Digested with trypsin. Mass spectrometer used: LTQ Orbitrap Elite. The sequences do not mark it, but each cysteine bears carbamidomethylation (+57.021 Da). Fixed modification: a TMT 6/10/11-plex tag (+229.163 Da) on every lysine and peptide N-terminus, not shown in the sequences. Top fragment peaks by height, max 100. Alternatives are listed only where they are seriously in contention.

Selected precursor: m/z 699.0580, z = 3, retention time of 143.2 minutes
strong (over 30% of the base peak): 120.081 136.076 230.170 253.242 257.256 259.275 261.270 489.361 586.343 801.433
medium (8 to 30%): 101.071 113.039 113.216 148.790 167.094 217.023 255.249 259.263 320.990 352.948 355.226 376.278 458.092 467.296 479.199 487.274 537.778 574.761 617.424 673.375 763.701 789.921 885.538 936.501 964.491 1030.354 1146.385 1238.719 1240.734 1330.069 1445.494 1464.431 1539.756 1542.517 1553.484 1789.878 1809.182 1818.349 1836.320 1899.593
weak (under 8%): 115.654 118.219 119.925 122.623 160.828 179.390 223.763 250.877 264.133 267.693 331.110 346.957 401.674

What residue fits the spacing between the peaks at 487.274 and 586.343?
Delta = 99.069; match: valine (V) (residue mass 99.068).

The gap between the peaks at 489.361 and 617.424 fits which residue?
The gap amounts to 128.063; the matching residue is glutamine (Q) at residue mass 128.059.

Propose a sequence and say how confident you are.
EQVSQYFVGGGPQLK (prob. 0.99)

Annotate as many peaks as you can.
230.17: intact tag, 801.43: b5, 120.08: imm F, 136.08: imm Y, 489.36: y2, 586.34: b3, 964.49: b6, 487.27: b2, 885.54: y7, 376.28: y1, 101.07: imm Q, 936.50: a6, 617.42: y3, 673.38: b4

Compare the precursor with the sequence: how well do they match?
Theory gives m/z 699.0578; the error is then +0.3 ppm.

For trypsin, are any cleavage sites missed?
Zero.

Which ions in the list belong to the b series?
b2, b3, b4, b5 and b6.

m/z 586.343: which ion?
The peak at m/z 586.343 is the ion b3, which here means the first 3 residues (EQV), charge 1+.